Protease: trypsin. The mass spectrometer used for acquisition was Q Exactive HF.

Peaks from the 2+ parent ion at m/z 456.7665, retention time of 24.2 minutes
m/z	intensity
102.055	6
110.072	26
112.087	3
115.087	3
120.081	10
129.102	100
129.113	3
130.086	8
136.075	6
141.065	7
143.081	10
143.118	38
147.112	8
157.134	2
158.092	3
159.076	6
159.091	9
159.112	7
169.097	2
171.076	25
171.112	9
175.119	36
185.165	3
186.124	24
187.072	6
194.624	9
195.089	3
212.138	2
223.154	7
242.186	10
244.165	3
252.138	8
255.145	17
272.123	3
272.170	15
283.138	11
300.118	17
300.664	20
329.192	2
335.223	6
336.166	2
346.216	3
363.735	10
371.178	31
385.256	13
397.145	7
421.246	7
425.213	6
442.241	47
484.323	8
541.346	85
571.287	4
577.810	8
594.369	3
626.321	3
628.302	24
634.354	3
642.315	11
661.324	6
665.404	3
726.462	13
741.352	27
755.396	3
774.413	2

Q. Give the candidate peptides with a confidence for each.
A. {"ADGKGVLPR": 0.99}

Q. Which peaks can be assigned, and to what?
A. 112.09 is immonium R-NH3, 129.11 is immonium R, 158.09 is y1-NH3, 159.08 is a2, 175.12 is y1, 187.07 is b2, 255.15 is y2-NH3, 272.17 is y2, 335.22 is y6++, 363.74 is y7++, 385.26 is y3, 421.25 is y8++, 484.32 is y4, 541.35 is y5, 726.46 is y7